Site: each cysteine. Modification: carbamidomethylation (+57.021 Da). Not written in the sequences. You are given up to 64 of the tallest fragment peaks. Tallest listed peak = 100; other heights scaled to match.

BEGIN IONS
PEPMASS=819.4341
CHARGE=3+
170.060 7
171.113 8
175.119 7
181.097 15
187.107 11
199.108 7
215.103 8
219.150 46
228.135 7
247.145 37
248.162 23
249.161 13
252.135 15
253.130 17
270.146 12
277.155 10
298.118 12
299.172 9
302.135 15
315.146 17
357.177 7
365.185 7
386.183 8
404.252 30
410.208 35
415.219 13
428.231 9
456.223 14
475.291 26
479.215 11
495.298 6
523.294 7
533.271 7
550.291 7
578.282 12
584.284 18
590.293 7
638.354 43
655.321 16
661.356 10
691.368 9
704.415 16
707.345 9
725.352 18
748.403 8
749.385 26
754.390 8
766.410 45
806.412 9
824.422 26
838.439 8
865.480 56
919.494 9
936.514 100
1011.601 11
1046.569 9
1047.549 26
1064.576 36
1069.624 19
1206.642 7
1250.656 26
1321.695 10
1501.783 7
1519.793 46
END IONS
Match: FVYLSDVLPTAWQAVQYAGVTK
Confidence in the match: 0.99
Molecular formula: C117H174N26O32
Share of listed intensity explained: 85%
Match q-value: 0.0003
Protein: Formaldehyde dismutase (fdm1, A0ABY3YVS7)
Position in protein: 157-178
Taxon: Streptomyces rimosus
Observed mass: 2455.280 Da
Interpreted peaks: 171.113 internal AV; 181.097 internal PT-H2O; 187.107 internal DV-CO; 199.108 internal PT; 215.103 internal DV; 219.150 a(2); 228.135 internal VQ; 247.145 b(2); 248.162 y(2); 249.161 internal YL-CO; 252.135 internal PTA-H2O; 270.146 internal PTA; 277.155 internal YL; 299.172 internal QAV; 302.135 internal SDV; 315.146 internal WQ; 386.183 internal AWQ; 404.252 y(4); 410.208 b(3); 415.219 internal LSDV; 456.223 internal PTAW; 475.291 y(5); 479.215 internal YLSD; 495.298 a(4); 523.294 b(4); 584.284 internal PTAWQ; 638.354 y(6); 655.321 internal PTAWQA; 661.356 y(12)++; 707.345 b(6)-H2O; 725.352 b(6); 748.403 y(7)-H2O; 749.385 y(7)-NH3; 766.410 y(7); 806.412 b(7)-H2O; 824.422 b(7); 865.480 y(8); 919.494 b(8)-H2O; 936.514 y(9); 1046.569 y(10)-H2O; 1047.549 y(10)-NH3; 1064.576 y(10); 1206.642 b(11); 1250.656 y(11); 1321.695 y(12); 1501.783 y(14)-H2O; 1519.793 y(14)

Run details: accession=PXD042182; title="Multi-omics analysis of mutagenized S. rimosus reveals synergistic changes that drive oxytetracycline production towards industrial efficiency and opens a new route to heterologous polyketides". Sample organism: Streptomyces rimosus subsp. rimosus. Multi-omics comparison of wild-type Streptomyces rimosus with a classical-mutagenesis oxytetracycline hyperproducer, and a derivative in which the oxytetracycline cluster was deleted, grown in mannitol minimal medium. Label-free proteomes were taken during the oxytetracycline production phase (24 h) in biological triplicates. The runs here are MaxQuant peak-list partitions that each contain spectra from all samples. The sample: material: cells. Enzyme: trypsin. Instrument: Q Exactive HF. Where isotope peaks gave a fragment's charge, it was converted to its singly charged m/z.